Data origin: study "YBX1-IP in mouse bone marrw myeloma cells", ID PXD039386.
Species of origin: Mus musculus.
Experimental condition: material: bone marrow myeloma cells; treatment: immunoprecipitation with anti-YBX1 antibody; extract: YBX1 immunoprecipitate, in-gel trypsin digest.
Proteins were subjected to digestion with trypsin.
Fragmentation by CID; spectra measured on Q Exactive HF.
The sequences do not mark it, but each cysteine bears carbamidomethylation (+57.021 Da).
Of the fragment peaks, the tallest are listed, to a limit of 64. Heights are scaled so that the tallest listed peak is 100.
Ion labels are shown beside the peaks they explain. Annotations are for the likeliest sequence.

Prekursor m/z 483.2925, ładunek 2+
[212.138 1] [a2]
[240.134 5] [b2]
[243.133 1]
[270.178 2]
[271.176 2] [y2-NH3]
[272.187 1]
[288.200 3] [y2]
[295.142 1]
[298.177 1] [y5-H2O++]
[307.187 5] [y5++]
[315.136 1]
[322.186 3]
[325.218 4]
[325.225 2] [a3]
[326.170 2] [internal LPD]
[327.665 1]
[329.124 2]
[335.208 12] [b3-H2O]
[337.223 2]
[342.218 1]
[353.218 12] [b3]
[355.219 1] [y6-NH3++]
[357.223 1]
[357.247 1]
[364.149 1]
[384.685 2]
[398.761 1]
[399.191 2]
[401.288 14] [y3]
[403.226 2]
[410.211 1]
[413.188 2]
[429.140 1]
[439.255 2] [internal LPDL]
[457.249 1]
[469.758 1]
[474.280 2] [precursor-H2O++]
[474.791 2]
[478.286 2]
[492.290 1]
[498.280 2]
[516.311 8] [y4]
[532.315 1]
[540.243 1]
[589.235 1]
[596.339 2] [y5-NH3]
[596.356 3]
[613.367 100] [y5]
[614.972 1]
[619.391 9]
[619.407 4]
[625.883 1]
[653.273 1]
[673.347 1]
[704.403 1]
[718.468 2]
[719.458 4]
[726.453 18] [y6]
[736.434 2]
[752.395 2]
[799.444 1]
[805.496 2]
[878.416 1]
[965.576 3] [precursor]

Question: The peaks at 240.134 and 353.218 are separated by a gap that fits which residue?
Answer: A difference of 113.084 is observed; it matches leucine or isoleucine (L/I), residue mass 113.084.

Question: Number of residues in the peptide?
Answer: Peptide length = 8 residues.

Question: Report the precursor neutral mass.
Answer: That works out to 964.570 Da: (m/z − 1.00728) × 2.

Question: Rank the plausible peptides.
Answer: [-17.0265]-QKLPDLLR - confident

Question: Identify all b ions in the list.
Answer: b2 and b3.

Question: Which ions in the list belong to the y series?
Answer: y2, y3, y4, y5 and y6.